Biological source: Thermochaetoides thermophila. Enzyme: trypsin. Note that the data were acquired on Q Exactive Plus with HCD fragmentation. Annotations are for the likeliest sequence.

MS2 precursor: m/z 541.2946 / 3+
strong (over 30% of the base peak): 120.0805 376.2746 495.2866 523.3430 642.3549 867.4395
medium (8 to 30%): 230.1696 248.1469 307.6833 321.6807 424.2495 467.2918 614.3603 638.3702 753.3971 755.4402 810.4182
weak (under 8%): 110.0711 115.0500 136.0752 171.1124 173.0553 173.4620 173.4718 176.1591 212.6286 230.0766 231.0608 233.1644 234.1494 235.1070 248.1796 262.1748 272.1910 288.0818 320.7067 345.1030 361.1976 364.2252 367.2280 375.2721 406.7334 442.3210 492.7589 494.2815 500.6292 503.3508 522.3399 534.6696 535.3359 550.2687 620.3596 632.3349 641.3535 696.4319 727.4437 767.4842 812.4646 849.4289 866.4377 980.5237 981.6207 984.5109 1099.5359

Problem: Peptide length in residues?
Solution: Residue count: 11.

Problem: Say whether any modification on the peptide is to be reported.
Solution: Yes; a TMT 6/10/11-plex tag on the N-terminus and a TMT 6/10/11-plex tag on K11.

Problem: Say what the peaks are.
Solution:
| m/z | ion |
|---|---|
| 642.35 | b4 |
| 495.29 | b3 |
| 867.44 | y6 |
| 376.27 | y1 |
| 523.34 | y2 |
| 120.08 | imm. F |
| 638.37 | y3 |
| 614.36 | a4 |
| 230.17 | cleaved tag |
| 810.42 | y5 |
| 321.68 | b4 2+ |
| 248.15 | b3 2+ |
| 753.40 | y4 |
| 755.44 | b5 |
| 424.25 | b2 |
| 467.29 | a3 |
| 367.23 | b1 |
| 849.43 | y6-H2O |
| 727.44 | a5 |
| 212.63 | b2 2+ |
| 812.46 | b6 |
| 230.08 | int. GGD |
| 345.10 | int. GGDD |
| 110.07 | imm. H |
| 980.52 | y7 |
| 288.08 | int. GDD |
| 406.73 | b6 2+ |
| 231.06 | int. DD |
| 173.06 | int. GD |
| 620.36 | y3-H2O |
| 1099.54 | b9 |
| 115.05 | int. GG |
| 171.11 | int. IG |
| 262.17 | y2 2+ |
| 984.51 | b8 |
| 550.27 | b9 2+ |
| 492.76 | b8 2+ |

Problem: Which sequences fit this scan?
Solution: (+229.16)-HGAFIGGDDFK(+229.16) [0.99]